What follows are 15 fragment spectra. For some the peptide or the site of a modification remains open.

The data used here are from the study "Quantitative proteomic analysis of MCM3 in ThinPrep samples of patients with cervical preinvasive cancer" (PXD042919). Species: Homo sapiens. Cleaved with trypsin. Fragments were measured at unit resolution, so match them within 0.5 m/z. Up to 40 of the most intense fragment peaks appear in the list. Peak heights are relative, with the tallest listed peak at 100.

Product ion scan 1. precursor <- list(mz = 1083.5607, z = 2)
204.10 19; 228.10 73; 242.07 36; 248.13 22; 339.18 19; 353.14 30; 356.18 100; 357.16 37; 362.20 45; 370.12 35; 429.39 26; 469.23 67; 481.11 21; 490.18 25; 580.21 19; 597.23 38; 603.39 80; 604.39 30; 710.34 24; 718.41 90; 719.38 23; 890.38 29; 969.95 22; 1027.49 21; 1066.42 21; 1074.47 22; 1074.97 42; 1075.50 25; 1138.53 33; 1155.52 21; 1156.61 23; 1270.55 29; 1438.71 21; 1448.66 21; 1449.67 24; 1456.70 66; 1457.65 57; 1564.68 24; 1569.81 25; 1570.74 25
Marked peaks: {"b(2)": 228.10, "y(2)": 248.13, "b(3)-NH3": 339.18, "b(3)": 356.18, "y(3)": 362.20, "b(4)": 469.23, "y(4)": 490.18, "b(5)-NH3": 580.21, "b(5)": 597.23, "y(5)": 603.39, "y(5) isotope": 604.39, "b(6)": 710.34, "y(6)": 718.41, "y(6) isotope": 719.38, "y(8)": 890.38, "y(17)^2": 969.95, "y(9)": 1027.49, "parent-H2O^2": 1074.97, "parent-NH3^2": 1075.50, "y(10)-NH3": 1138.53, "y(10)": 1155.52, "y(11)": 1270.55, "y(13)-H2O": 1438.71, "b(13)": 1448.66, "b(13) isotope": 1449.67, "y(13)": 1456.70, "y(13) isotope": 1457.65, "y(14)": 1569.81, "y(14) isotope": 1570.74}
Possible peptides:
- VQQLQISVDQHGDN(+0.98)LKNTK, 0.95

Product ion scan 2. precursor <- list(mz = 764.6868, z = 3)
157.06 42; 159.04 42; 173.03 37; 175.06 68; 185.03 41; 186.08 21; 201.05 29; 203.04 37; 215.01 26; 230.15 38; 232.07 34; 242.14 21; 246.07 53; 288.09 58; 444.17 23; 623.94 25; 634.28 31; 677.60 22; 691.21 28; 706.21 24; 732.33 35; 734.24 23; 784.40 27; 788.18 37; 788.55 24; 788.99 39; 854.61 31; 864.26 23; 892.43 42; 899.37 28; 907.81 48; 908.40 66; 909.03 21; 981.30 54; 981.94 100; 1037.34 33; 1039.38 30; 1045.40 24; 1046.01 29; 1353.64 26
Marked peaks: {"y(1)-H2O": 157.06, "y(1)": 175.06, "b(2)-H2O": 185.03, "b(2)": 203.04, "y(2)-NH3": 215.01, "y(2)": 232.07, "y(6)": 634.28, "y(12)^2": 677.60, "y(13)^2": 734.24, "y(14)^2": 784.40, "y(15)^2": 864.26, "y(8)": 892.43, "y(16)-NH3^2 or y(16)-H2O^2": 899.37, "y(16)^2": 908.40, "y(17)^2": 981.94, "y(9)": 1039.38, "y(18)^2": 1045.40, "y(12)": 1353.64}
Possible peptides:
- TTQFSC(+57.02)TLGEKFEETTAD(+14.02)GR, 0.50
- TTQFSC(+57.02)TLGEKFE(+14.02)ETTADGR, 0.15
- TTQFSC(+57.02)TLGEKFEE(+14.02)TTADGR, 0.10

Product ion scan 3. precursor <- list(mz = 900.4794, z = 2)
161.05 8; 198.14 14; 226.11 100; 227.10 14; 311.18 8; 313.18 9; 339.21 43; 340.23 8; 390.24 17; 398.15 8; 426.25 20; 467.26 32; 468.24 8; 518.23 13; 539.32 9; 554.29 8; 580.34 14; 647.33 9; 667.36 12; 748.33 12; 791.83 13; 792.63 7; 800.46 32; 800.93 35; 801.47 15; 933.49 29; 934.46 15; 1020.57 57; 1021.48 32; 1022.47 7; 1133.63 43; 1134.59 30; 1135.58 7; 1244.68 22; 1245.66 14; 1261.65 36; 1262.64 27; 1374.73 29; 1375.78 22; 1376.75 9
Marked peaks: none made
Possible peptides: unassigned

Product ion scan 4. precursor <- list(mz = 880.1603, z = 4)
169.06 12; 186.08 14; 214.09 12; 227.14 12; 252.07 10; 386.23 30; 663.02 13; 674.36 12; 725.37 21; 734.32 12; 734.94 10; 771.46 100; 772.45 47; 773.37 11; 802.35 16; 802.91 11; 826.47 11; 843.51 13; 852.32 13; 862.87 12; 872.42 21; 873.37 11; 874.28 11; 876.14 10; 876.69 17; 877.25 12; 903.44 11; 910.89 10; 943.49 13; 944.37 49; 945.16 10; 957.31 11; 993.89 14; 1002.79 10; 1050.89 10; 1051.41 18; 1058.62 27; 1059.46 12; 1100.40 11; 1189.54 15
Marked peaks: {"b(2)": 252.07, "b(17)^3": 663.02, "y(6)": 674.36, "b(19)^3": 734.32, "y(7)": 771.46, "y(7) isotope": 772.45, "b(13)^2": 802.35, "b(14)^2": 852.32, "y(8)": 872.42, "y(8) isotope": 873.37, "y(9)": 943.49, "b(16)^2": 944.37, "b(17)^2": 993.89, "b(18)^2": 1051.41, "y(10)": 1058.62, "y(10) isotope": 1059.46, "b(19)^2": 1100.40, "y(11)": 1189.54}
Possible peptides:
- NHEEEMKEFSN(+0.98)QVVGQVNVEMDATPGIDLTR, 0.45
- NHEEEMKEFSNQ(+0.98)VVGQVNVEMDATPGIDLTR, 0.30

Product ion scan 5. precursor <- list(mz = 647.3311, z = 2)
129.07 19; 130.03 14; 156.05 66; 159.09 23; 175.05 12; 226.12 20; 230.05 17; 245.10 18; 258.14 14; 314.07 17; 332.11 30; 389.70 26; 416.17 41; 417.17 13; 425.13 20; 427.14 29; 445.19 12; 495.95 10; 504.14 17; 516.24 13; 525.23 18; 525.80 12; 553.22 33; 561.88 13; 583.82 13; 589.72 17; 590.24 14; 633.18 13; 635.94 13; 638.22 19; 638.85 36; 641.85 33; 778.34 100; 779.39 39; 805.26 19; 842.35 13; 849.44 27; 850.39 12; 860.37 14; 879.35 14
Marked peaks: {"y(1)": 175.05, "b(2) or y(2)-NH3": 245.10, "b(3)-H2O": 314.07, "b(3)": 332.11, "y(7)^2": 389.70, "y(4)": 416.17, "y(8)^2": 425.13, "b(4)-H2O": 427.14, "b(4)": 445.19, "b(5)": 516.24, "y(10)^2": 525.23, "y(5)": 553.22, "y(11)^2": 589.72, "parent-H2O^2": 638.22, "y(7)": 778.34, "y(7) isotope": 779.39, "y(8)": 849.44, "y(8) isotope": 850.39, "b(8)-H2O": 860.37}
Possible peptides:
- DESLAPKHPGSR, 0.99

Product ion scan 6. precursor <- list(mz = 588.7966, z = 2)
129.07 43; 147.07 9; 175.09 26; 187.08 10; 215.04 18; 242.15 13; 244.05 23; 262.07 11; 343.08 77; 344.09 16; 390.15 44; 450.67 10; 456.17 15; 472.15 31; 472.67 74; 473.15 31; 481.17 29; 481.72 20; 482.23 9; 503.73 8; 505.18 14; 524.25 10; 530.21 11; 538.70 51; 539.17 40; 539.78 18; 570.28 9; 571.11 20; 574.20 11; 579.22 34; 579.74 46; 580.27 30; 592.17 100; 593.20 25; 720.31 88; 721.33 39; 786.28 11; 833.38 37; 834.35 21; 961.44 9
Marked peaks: {"y(1)": 175.09, "a(2)": 187.08, "b(2)": 215.04, "y(2)-H2O": 244.05, "y(2)": 262.07, "b(3)": 344.09, "y(3)": 390.15, "y(8)^2": 481.72, "y(4)": 505.18, "y(9)-H2O^2": 530.21, "y(9)^2": 539.17, "y(5)-H2O": 574.20, "parent-H2O^2": 579.74, "y(5)": 592.17, "y(5) isotope": 593.20, "y(6)": 720.31, "y(6) isotope": 721.33, "y(7)": 833.38, "y(7) isotope": 834.35}
Possible peptides:
- VDQ(+0.98)LKSDQSR, 0.70
- VDQLKSDQSR with an M+1 precursor, 0.10

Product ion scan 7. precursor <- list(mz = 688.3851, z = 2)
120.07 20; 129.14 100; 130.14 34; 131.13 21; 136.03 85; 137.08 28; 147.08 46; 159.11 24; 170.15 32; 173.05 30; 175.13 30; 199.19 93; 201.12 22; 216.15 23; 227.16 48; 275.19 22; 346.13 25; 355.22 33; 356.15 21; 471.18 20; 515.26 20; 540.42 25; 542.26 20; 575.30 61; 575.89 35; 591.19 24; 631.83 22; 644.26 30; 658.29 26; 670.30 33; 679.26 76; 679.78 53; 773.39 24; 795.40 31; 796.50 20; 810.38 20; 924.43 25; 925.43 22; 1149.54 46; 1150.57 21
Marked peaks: {"y(1)-H2O": 129.14, "y(1)": 147.08, "a(2)": 199.19, "b(2)": 227.16, "y(10)^2 or a(5)": 575.30, "y(11)^2": 631.83, "parent-H2O^2": 679.26, "y(7)": 773.39, "y(10)": 1149.54, "y(10) isotope": 1150.57}
Possible peptides:
- IITC(+57.02)DGKNLTIK, 0.80

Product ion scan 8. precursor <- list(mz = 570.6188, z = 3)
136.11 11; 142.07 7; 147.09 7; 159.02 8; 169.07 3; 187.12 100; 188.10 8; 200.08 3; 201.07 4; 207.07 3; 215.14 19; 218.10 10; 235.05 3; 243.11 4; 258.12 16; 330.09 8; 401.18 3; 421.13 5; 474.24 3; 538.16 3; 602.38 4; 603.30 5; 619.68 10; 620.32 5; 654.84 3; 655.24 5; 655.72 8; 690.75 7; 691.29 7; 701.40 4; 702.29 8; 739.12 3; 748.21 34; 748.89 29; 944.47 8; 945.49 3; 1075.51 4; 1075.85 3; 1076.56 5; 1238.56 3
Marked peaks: {"imm. Y": 136.11, "y(1)": 147.09, "a(2)": 187.12, "y(2)-H2O": 200.08, "b(2)": 215.14, "y(2)": 218.10, "b(3)": 330.09, "b(4)": 401.18, "y(4)": 474.24, "y(9)^2": 538.16, "y(5)": 603.30, "y(10)^2": 619.68, "y(11)^2": 655.72, "y(12)^2": 690.75, "y(6)": 702.29, "y(13)^2": 748.21, "y(8)": 944.47, "y(8) isotope": 945.49, "y(9)": 1075.51, "y(10)": 1238.56}
Possible peptides:
- DVDAAYMNKVELE(+14.02)AK, 0.80
- DVDAAYMNKVE(+14.02)LEAK, 0.10

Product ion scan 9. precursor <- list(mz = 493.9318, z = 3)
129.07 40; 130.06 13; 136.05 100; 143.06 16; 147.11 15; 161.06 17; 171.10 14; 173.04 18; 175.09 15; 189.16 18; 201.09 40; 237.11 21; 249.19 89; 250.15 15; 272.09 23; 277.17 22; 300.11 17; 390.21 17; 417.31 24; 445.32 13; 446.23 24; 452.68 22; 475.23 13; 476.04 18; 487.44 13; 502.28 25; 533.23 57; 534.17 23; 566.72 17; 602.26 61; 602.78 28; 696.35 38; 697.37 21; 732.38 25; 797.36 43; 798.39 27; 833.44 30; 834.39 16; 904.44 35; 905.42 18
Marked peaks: {"imm. Y": 136.05, "y(1)": 175.09, "a(2)": 249.19, "b(2)": 277.17, "y(2)-NH3": 300.11, "y(7)^2": 417.31, "y(3)": 445.32, "y(8)^2": 452.68, "y(9)^2": 502.28, "y(10)^2": 566.72, "y(11)^2": 602.26, "y(6)": 732.38, "y(7)": 833.44, "y(7) isotope": 834.39, "y(8)": 904.44, "y(8) isotope": 905.42}
Possible peptides:
- YLAEVATGDDKK(+14.02)R, 0.30
- YLAEVATGDDK(+14.02)KR, 0.25
- YLAEVATGDDKKR(+14.02), 0.15
- YLAEVATGD(+14.02)DKKR, 0.05

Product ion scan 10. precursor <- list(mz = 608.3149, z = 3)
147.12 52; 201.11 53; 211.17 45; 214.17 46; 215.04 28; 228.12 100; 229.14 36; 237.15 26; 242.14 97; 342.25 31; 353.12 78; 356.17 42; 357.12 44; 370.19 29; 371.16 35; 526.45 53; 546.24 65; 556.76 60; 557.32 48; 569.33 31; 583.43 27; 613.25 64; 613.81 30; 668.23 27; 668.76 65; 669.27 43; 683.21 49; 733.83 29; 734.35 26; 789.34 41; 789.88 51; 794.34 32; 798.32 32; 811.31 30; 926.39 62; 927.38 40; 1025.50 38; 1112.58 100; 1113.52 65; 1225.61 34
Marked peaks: {"y(1)": 147.12, "b(2)": 228.12, "y(2)-H2O": 242.14, "y(3)-H2O": 356.17, "b(3)": 357.12, "y(5)": 546.24, "y(10)^2": 556.76, "y(11)^2": 613.25, "b(12)^2 or y(12)-H2O^2": 668.23, "y(6)": 683.21, "y(13)^2": 733.83, "b(7) or y(14)^2": 798.32, "y(7)": 811.31, "y(8)": 926.39, "y(8) isotope": 927.38, "y(9)": 1025.50, "y(10)": 1112.58, "y(10) isotope": 1113.52, "y(11)": 1225.61}
Possible peptides:
- VQQ(+0.98)LQISVDQHGDNLK, 0.45
- VQQLQ(+0.98)ISVDQHGDNLK, 0.40
- VQ(+0.98)QLQISVDQHGDNLK, 0.10

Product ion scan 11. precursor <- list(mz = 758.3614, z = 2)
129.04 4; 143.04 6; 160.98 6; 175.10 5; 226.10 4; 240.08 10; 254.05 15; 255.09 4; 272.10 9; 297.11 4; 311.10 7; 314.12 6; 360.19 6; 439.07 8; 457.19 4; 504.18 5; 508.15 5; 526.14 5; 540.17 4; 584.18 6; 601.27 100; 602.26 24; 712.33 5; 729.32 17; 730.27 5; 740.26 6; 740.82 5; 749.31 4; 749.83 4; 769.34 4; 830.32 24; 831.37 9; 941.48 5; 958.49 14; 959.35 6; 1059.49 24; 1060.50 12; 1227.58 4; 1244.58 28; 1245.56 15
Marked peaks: {"y(1)": 175.10, "b(2)-H2O": 254.05, "b(2)": 272.10, "b(3)-H2O": 311.10, "y(3)": 360.19, "b(4)-H2O": 439.07, "b(4)": 457.19, "y(5)": 504.18, "b(5)-H2O": 540.17, "y(6)-NH3": 584.18, "y(6)": 601.27, "y(6) isotope": 602.26, "y(7)-NH3": 712.33, "y(7)": 729.32, "y(7) isotope": 730.27, "parent-H2O^2": 749.31, "b(7)-H2O": 769.34, "y(8)": 830.32, "y(8) isotope": 831.37, "y(9)-NH3": 941.48, "y(9)": 958.49, "y(9) isotope": 959.35, "y(10)": 1059.49, "y(10) isotope": 1060.50, "y(12)-NH3": 1227.58, "y(12)": 1244.58, "y(12) isotope": 1245.56}
Possible peptides:
- E(+14.02)QGQTQTQPGSGQR, 0.90

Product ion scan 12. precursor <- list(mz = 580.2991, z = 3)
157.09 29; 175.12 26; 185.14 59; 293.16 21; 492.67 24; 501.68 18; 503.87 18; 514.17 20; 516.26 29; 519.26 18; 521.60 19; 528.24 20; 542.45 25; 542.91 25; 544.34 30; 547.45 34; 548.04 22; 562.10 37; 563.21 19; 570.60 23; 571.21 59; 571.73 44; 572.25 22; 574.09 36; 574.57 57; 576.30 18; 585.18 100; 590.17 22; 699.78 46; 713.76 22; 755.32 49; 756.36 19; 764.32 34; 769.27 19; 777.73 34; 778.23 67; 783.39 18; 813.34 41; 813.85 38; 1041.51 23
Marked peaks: none made
Possible peptides: unassigned

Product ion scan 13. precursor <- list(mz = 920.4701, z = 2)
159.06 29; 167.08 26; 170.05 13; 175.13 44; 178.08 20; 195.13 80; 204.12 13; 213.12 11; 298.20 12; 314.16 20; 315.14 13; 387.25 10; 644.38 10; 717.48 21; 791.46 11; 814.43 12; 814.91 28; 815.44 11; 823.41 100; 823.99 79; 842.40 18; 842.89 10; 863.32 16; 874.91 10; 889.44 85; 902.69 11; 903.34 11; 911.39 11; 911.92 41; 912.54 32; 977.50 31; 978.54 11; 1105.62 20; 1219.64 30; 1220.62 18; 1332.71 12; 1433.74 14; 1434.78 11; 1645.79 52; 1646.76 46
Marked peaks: {"a(2)": 167.08, "y(1)": 175.13, "b(2)-NH3": 178.08, "b(2)": 195.13, "y(3)": 387.25, "y(5)": 644.38, "y(12)^2": 717.48, "y(6)": 791.46, "y(14)-H2O^2": 814.43, "y(14)^2": 823.41, "b(8)": 863.32, "b(9)-NH3": 903.34, "parent-H2O^2": 911.92, "y(8)": 977.50, "y(8) isotope": 978.54, "y(9)": 1105.62, "y(10)": 1219.64, "y(10) isotope": 1220.62, "y(11)": 1332.71, "y(12)": 1433.74, "y(12) isotope": 1434.78, "y(14)": 1645.79, "y(14) isotope": 1646.76}
Possible peptides:
- GHPDTLNQGEFKELVR, 0.99

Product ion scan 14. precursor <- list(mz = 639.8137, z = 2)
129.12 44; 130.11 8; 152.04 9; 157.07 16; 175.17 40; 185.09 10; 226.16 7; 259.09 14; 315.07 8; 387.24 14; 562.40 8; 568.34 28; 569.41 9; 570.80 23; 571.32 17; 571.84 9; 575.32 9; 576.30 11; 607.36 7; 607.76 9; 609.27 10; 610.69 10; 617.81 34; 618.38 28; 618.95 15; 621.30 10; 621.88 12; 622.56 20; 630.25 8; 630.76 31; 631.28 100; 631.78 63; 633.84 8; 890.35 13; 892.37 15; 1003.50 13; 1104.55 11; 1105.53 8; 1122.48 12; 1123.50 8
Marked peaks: {"a(1)": 129.12, "y(1)-H2O": 157.07, "y(1)": 175.17, "y(2)-NH3": 259.09, "b(3)": 387.24, "parent-H2O^2": 630.76, "parent-NH3^2": 631.78, "b(8)": 890.35, "y(8)": 892.37, "b(9)": 1003.50, "b(10)": 1104.55, "y(10)": 1122.48, "y(10) isotope": 1123.50}
Possible peptides:
- RTEGNC(+57.02)TALTR, 0.99

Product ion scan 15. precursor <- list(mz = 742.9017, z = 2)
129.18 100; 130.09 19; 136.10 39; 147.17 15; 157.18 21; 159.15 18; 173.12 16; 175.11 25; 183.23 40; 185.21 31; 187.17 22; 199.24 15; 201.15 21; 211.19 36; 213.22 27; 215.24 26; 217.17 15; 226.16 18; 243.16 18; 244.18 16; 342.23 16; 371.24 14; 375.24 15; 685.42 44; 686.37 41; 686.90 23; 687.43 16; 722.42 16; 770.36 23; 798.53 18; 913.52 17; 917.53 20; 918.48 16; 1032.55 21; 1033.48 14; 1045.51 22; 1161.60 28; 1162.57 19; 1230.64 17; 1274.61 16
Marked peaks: {"y(1)-H2O": 157.18, "y(1)": 175.11, "a(2)": 183.23, "b(2)": 211.19, "y(3)": 375.24, "y(9)": 917.53, "y(10)": 1032.55, "y(10) isotope": 1033.48, "y(11)": 1161.60, "y(11) isotope": 1162.57, "y(12)": 1274.61}
Possible peptides:
- IPIEDGSGE(+14.02)VVLSR, 0.80